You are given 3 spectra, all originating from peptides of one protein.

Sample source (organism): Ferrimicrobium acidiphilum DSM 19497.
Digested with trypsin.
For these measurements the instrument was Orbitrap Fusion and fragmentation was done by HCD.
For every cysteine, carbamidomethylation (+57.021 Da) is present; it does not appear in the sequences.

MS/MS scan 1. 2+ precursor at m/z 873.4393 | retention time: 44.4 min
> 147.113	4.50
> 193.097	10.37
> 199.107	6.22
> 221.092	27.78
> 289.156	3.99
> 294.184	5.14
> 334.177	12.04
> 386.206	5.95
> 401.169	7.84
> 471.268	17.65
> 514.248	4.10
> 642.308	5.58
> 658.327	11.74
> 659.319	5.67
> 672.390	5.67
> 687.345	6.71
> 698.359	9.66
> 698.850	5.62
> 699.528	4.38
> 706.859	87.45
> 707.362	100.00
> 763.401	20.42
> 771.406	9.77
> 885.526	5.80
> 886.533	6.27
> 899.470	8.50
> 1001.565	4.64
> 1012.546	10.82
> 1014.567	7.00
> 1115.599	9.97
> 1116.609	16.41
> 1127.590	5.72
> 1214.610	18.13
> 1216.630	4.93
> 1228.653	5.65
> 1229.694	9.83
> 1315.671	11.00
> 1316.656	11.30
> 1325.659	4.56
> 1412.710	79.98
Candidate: GYLPTSDLQLSNYFK (prob. 0.99)
Identified fragments:
> 147.113	4.50 = y(1)
> 193.097	10.37 = a(2)
> 199.107	6.22 = int PT
> 221.092	27.78 = b(2)
> 289.156	3.99 = unassigned
> 294.184	5.14 = y(2)
> 334.177	12.04 = b(3)
> 386.206	5.95 = unassigned
> 401.169	7.84 = int PTSD
> 471.268	17.65 = unassigned
> 514.248	4.10 = unassigned
> 642.308	5.58 = int PTSDLQ
> 658.327	11.74 = y(5)
> 659.319	5.67 = unassigned
> 672.390	5.67 = unassigned
> 687.345	6.71 = unassigned
> 698.359	9.66 = unassigned
> 698.850	5.62 = unassigned
> 699.528	4.38 = unassigned
> 706.859	87.45 = y(12) 2+
> 707.362	100.00 = y(12) 2+ 13C
> 763.401	20.42 = y(13) 2+
> 771.406	9.77 = y(6)
> 885.526	5.80 = unassigned
> 886.533	6.27 = unassigned
> 899.470	8.50 = y(7)
> 1001.565	4.64 = unassigned
> 1012.546	10.82 = y(8)
> 1014.567	7.00 = unassigned
> 1115.599	9.97 = unassigned
> 1116.609	16.41 = unassigned
> 1127.590	5.72 = y(9)
> 1214.610	18.13 = y(10)
> 1216.630	4.93 = unassigned
> 1228.653	5.65 = unassigned
> 1229.694	9.83 = unassigned
> 1315.671	11.00 = y(11)
> 1316.656	11.30 = unassigned
> 1325.659	4.56 = unassigned
> 1412.710	79.98 = y(12)

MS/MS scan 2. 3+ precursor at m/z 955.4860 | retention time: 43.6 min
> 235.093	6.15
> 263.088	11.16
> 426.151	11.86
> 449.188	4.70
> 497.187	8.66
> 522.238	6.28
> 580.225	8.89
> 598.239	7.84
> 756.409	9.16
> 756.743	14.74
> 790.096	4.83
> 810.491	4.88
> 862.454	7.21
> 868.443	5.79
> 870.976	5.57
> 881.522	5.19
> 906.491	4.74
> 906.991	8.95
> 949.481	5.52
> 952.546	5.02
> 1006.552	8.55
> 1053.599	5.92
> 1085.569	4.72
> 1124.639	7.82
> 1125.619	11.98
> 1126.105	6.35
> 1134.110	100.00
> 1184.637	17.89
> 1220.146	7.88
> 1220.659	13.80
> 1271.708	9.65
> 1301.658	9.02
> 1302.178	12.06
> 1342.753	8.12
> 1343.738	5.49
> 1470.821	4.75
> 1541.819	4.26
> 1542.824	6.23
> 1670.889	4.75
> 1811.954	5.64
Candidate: MMYATPSASLAAQAQAFATAAHAAGITIK (prob. 0.99)
Identified fragments:
> 235.093	6.15 = a(2)
> 263.088	11.16 = b(2)
> 426.151	11.86 = b(3)
> 449.188	4.70 = unassigned
> 497.187	8.66 = b(4)
> 522.238	6.28 = unassigned
> 580.225	8.89 = b(5)-H2O
> 598.239	7.84 = b(5)
> 756.409	9.16 = unassigned
> 756.743	14.74 = unassigned
> 790.096	4.83 = unassigned
> 810.491	4.88 = y(8)
> 862.454	7.21 = y(18)-NH3 2+
> 868.443	5.79 = unassigned
> 870.976	5.57 = y(18) 2+
> 881.522	5.19 = y(9)
> 906.491	4.74 = y(19) 2+
> 906.991	8.95 = y(19) 2+ 13C
> 949.481	5.52 = prec-H2O 3+
> 952.546	5.02 = y(10)
> 1006.552	8.55 = y(21) 2+
> 1053.599	5.92 = y(11)
> 1085.569	4.72 = y(23) 2+
> 1124.639	7.82 = y(12)
> 1125.619	11.98 = y(24)-NH3 2+
> 1126.105	6.35 = unassigned
> 1134.110	100.00 = y(24) 2+
> 1184.637	17.89 = y(25) 2+
> 1220.146	7.88 = y(26) 2+
> 1220.659	13.80 = unassigned
> 1271.708	9.65 = y(13)
> 1301.658	9.02 = unassigned
> 1302.178	12.06 = unassigned
> 1342.753	8.12 = y(14)
> 1343.738	5.49 = unassigned
> 1470.821	4.75 = y(15)
> 1541.819	4.26 = y(16)
> 1542.824	6.23 = y(16) 13C
> 1670.889	4.75 = unassigned
> 1811.954	5.64 = y(19)

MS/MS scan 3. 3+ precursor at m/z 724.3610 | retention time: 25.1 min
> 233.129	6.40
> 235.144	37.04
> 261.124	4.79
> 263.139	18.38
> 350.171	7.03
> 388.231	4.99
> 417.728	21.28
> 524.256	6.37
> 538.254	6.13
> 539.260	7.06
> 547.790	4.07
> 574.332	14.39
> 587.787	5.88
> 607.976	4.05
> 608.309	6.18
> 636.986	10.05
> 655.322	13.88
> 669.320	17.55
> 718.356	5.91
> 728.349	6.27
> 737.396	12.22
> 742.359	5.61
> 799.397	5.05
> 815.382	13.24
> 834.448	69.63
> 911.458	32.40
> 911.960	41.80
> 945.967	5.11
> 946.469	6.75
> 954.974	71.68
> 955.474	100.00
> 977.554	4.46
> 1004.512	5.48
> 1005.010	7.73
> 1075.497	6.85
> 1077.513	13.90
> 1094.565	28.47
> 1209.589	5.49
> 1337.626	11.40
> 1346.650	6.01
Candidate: YVSPQLHHDPYPYSVAAAR (prob. 0.99)
Identified fragments:
> 233.129	6.40 = int PY-CO
> 235.144	37.04 = a(2)
> 261.124	4.79 = int PY
> 263.139	18.38 = b(2)
> 350.171	7.03 = b(3)
> 388.231	4.99 = y(4)
> 417.728	21.28 = y(8) 2+
> 524.256	6.37 = unassigned
> 538.254	6.13 = unassigned
> 539.260	7.06 = b(9) 2+
> 547.790	4.07 = y(10) 2+
> 574.332	14.39 = y(6)
> 587.787	5.88 = b(10) 2+
> 607.976	4.05 = y(16) 3+
> 608.309	6.18 = y(16) 3+ 13C
> 636.986	10.05 = y(17) 3+
> 655.322	13.88 = unassigned
> 669.320	17.55 = b(11) 2+
> 718.356	5.91 = prec-H2O 3+
> 728.349	6.27 = int PQLHHD
> 737.396	12.22 = y(7)
> 742.359	5.61 = y(13) 2+
> 799.397	5.05 = unassigned
> 815.382	13.24 = unassigned
> 834.448	69.63 = y(8)
> 911.458	32.40 = y(16) 2+
> 911.960	41.80 = y(16) 2+ 13C
> 945.967	5.11 = y(17)-H2O 2+
> 946.469	6.75 = y(17)-H2O 2+ 13C
> 954.974	71.68 = y(17) 2+
> 955.474	100.00 = y(17) 2+ 13C
> 977.554	4.46 = unassigned
> 1004.512	5.48 = y(18) 2+
> 1005.010	7.73 = y(18) 2+ 13C
> 1075.497	6.85 = unassigned
> 1077.513	13.90 = b(9)
> 1094.565	28.47 = y(10)
> 1209.589	5.49 = y(11)
> 1337.626	11.40 = b(11)
> 1346.650	6.01 = y(12)

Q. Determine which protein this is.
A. Bacterial extracellular solute-binding protein (FEAC_15970, A0A0D8FTR0).

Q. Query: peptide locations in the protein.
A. GYLPTSDLQLSNYFK (335-349), YVSPQLHHDPYPYSVAAAR (420-438), MMYATPSASLAAQAQAFATAAHAAGITIK (480-508).

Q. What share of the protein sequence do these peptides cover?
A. Residues covered: 63; residues in the protein: 637; coverage: 10%.